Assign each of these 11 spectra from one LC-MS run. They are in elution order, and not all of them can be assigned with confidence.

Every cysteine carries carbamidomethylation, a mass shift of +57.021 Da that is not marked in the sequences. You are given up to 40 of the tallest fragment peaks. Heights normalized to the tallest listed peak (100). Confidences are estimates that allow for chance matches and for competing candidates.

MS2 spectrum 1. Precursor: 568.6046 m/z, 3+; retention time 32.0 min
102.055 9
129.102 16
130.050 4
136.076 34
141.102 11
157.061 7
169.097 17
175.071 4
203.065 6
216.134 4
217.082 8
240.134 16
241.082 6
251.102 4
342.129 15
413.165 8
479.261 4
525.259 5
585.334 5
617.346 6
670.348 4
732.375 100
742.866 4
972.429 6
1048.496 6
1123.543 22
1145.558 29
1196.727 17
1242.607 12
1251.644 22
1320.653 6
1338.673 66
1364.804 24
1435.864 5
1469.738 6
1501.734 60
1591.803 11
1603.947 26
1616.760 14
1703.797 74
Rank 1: SDYSKYLDSRRAQD
Confidence: high
Elemental formula: C71H110N22O27; Calculated mass: 1702.7911 Da; Error: +0.5 ppm; Share of listed intensity explained: 61%; Bonds covered: 6 of 13; Observed mass: 1702.792 Da
Fragment matches:
732.375,y6
1703.797,parent
1338.673,y11
1501.734,y12
136.076,immonium Y
1123.543,y9
1251.644,y10
1616.760,y13
972.429,b8
1320.653,y11-H2O
203.065,b2
742.866,y12-NH3^2+
175.071,a2
216.134,internal SK
251.102,internal YS

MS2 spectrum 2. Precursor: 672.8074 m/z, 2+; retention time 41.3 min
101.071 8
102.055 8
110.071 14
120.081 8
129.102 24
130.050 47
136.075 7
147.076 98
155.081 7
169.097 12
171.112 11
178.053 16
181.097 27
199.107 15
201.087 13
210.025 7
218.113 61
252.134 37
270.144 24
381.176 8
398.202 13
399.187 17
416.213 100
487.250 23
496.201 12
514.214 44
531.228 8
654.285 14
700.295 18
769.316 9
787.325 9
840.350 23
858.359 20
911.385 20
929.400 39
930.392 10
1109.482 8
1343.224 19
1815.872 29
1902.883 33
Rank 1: PATEDWSAAPTAQ
Confidence: very high
Elemental formula: C58H85N15O22; Calculated mass: 1343.5994 Da; Error: +0.7 ppm; Share of listed intensity explained: 79%; Bonds covered: 10 of 12; Observed mass: 1343.600 Da
Fragment matches:
416.213,y4
147.076,y1
218.113,y2
130.050,y1-NH3
514.214,b5
929.400,b9
252.134,b3-H2O
181.097,internal PT-H2O
270.144,b3
487.250,y5
840.350,b8-H2O
858.359,b8
911.385,b9-H2O
700.295,b6
399.187,b4
199.107,internal PT
201.087,y2-NH3
398.202,y4-H2O
496.201,b5-H2O
169.097,b2
171.112,internal PT-CO
769.316,b7-H2O
787.325,b7
1109.482,b11-H2O
101.071,immonium Q
381.176,b4-H2O
102.055,immonium E

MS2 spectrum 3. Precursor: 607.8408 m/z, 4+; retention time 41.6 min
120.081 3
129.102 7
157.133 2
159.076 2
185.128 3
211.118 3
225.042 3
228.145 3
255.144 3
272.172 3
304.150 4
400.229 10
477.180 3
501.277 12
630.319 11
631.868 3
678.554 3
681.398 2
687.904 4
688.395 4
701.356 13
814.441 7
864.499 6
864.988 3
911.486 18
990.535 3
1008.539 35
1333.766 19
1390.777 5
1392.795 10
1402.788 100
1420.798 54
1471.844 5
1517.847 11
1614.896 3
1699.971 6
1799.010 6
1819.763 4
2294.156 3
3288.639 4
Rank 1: ARPVKEPRGLSAASPPLAETGAPR
Confidence: very high
Elemental formula: C105H178N34O32; Calculated mass: 2427.3346 Da; Error: -0.2 ppm; Share of listed intensity explained: 85%; Bonds covered: 12 of 23; Protein: ProSAAS (PCSK1N, Q9UHG2); Taxon: Homo sapiens; Observed mass: 2427.334 Da
Fragment matches:
1402.788,b14-H2O
1420.798,b14
1008.539,y10
1333.766,b13
911.486,y9
701.356,y7
501.277,y5
630.319,y6
1517.847,b15
400.229,y4
1392.795,a14
814.441,y8
864.499,b17^2+
1799.010,b18
990.535,y10-H2O
272.172,y2
1614.896,b16
185.128,internal LA
631.868,b12^2+
211.118,b2-NH3
228.145,b2
255.144,y2-NH3
159.076,internal SA
157.133,internal LA-CO
681.398,b6

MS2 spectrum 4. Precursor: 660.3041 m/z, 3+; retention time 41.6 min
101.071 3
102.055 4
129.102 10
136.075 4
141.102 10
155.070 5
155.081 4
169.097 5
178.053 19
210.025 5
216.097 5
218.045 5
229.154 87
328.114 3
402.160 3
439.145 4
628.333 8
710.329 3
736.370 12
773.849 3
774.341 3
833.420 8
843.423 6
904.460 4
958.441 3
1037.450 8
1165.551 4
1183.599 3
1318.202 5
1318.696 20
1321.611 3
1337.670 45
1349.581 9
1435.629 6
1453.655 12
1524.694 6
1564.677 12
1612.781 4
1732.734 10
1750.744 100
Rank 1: (-17.03)-QDTEEKSRSFSASQADPL
Confidence: low
Observed mass: 1977.890 Da
Fragment matches:
1750.744,b16
229.154,y2
1564.677,b14
1732.734,b16-H2O
1349.581,b12
216.097,internal SQ
439.145,b4-H2O
102.055,immonium E
101.071,immonium Q
328.114,b3
773.849,b14-H2O^2+
774.341,b14-NH3^2+
402.160,internal SQAD

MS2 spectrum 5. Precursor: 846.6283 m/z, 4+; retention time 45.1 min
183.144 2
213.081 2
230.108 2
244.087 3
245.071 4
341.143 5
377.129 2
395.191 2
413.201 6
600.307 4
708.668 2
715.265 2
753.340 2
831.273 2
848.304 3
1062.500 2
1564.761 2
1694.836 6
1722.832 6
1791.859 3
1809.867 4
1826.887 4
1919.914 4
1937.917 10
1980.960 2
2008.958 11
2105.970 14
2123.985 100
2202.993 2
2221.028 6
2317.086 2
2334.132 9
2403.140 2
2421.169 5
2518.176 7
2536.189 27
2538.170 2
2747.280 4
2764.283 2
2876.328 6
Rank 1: unassigned
Observed mass: 3382.484 Da

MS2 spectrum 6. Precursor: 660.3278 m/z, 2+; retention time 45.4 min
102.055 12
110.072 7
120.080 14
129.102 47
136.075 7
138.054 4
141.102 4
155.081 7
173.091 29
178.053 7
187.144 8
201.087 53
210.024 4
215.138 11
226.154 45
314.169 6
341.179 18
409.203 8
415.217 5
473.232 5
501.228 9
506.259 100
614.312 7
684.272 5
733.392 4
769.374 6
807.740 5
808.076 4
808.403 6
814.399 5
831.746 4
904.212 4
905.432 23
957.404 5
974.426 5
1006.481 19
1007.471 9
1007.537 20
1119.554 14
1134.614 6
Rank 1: AELTGDNIPKDF
Confidence: very high
Elemental formula: C58H90N14O21; Calculated mass: 1318.6405 Da; Error: +0.4 ppm; Share of listed intensity explained: 67%; Bonds covered: 6 of 11; Observed mass: 1318.641 Da
Fragment matches:
506.259,y4
201.087,b2
226.154,internal PK
173.091,a2
905.432,y8
1006.481,y9
341.179,internal PKD
120.080,immonium F
1119.554,y10
102.055,immonium E
215.138,internal LT
409.203,y3
187.144,internal LT-CO
314.169,b3
814.399,b8
415.217,b4
684.272,b7-NH3
733.392,y6

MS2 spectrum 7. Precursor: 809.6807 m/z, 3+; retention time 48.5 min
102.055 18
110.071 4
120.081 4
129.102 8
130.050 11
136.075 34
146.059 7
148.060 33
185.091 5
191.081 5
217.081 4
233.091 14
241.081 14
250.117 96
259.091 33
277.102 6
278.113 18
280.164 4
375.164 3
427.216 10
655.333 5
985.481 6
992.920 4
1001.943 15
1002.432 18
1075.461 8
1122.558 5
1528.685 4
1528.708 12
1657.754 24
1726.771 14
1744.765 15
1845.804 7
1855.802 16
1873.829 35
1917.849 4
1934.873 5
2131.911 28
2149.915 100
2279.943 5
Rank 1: NYPSLELDKMAHGYGEESEEE
Confidence: high
Elemental formula: C103H151N25O41S; Calculated mass: 2426.0220 Da; Error: -0.7 ppm; Share of listed intensity explained: 65%; Bonds covered: 4 of 20; Protein: Secretogranin-1 (CHGB, P05060); Taxon: Homo sapiens; Observed mass: 2426.020 Da
Fragment matches:
2149.915,y19
250.117,a2
136.075,immonium Y
259.091,y2-H2O
148.060,y1
2131.911,y19-H2O
102.055,immonium E
1002.432,b18-H2O^2+
278.113,b2
130.050,y1-H2O
427.216,internal PSLE
1075.461,y19^2+
277.102,y2
185.091,internal PS
217.081,internal ES
110.071,immonium H
375.164,b3

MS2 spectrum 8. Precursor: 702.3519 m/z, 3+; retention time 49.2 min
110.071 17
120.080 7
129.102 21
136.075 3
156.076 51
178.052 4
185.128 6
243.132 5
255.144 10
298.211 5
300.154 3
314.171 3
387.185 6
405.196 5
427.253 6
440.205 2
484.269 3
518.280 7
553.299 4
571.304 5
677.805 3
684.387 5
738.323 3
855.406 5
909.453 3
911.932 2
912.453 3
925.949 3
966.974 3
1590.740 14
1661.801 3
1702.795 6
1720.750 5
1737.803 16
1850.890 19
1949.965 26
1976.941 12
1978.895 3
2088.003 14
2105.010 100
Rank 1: KCNTATCATQRLANFLVH
Confidence: high
Elemental formula: C88H145N29O27S2; Calculated mass: 2104.0306 Da; Error: +1.5 ppm; Share of listed intensity explained: 44%; Bonds covered: 5 of 17; Protein: Islet amyloid polypeptide (IAPP, P10997); Taxon: Homo sapiens; Observed mass: 2104.034 Da
Fragment matches:
156.076,y1
1949.965,b17
1850.890,b16
110.071,immonium H
1737.803,b15
1590.740,b14
1976.941,y17
255.144,y2
120.080,immonium F
185.128,internal LA
966.974,b17-NH3^2+
925.949,b16^2+

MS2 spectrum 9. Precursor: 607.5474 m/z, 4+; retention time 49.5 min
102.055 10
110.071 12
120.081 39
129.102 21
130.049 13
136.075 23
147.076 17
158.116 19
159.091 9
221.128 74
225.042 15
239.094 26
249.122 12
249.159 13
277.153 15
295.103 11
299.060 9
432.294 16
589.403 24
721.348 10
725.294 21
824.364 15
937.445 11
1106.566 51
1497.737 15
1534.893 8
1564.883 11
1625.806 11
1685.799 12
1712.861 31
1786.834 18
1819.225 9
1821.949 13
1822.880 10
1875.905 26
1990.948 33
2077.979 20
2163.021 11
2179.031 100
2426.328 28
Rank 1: TFTSDYSKYLDSRRAQDFVQ
Confidence: high
Elemental formula: C107H159N29O36; Calculated mass: 2426.1503 Da; Error: +4.2 ppm; Share of listed intensity explained: 54%; Bonds covered: 7 of 19; Observed mass: 2426.160 Da
Fragment matches:
2179.031,y18
221.128,a2
1106.566,y9
120.081,immonium F
1990.948,y16
1712.861,y14
136.075,immonium Y
2077.979,y17
147.076,y1
1497.737,y12
277.153,internal YL
130.049,y1-NH3
249.159,internal YL-CO
249.122,b2

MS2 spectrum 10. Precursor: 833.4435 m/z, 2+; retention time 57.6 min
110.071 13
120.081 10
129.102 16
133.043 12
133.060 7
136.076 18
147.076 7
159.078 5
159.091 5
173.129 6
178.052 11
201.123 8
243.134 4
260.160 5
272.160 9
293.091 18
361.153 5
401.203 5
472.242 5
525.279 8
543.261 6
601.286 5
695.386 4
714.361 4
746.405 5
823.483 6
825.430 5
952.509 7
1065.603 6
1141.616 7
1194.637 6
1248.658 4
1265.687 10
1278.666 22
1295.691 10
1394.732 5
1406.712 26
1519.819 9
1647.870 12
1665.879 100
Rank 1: SAIEAELEKVAHQLQ
Confidence: very high
Elemental formula: C72H120N20O25; Calculated mass: 1664.8733 Da; Error: -0.5 ppm; Share of listed intensity explained: 65%; Bonds covered: 12 of 14; Observed mass: 1664.872 Da
Fragment matches:
1665.879,parent
1406.712,b13
1278.666,b12
110.071,immonium H
1265.687,y11
1519.819,b14
272.160,b3
525.279,y4
952.509,y8
147.076,y1
1141.616,b11
1194.637,y10
823.483,y7
1065.603,y9
260.160,y2
159.078,b2
601.286,b6
401.203,b4
472.242,b5
1394.732,y12
243.134,y2-NH3
695.386,y6
714.361,b7
1248.658,y11-NH3

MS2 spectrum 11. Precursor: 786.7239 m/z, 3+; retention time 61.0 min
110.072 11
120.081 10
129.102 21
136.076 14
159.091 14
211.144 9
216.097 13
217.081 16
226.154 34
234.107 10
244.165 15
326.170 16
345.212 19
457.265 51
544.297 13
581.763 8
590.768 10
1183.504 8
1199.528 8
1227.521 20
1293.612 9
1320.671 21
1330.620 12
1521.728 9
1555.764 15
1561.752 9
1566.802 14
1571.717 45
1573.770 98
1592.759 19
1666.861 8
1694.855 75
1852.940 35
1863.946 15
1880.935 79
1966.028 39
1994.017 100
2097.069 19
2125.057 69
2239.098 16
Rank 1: SKYLDSRRAQDFVQWLMNT
Confidence: moderate
Observed mass: 2357.150 Da
Fragment matches:
1994.017,b16
1880.935,b15
1694.855,b14
2125.057,b17
1966.028,a16
1852.940,a15
1320.671,b11
2097.069,a17
2239.098,b18
217.081,y2-NH3
136.076,immonium Y
1566.802,b13
159.091,immonium W
216.097,y2-H2O
120.081,immonium F
234.107,y2
1666.861,a14

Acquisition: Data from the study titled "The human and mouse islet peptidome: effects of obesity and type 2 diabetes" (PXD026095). Organisms in this study: Homo sapiens and Mus musculus. Protease treatment was omitted before the peptides were measured. Acquisition was done on Q Exactive.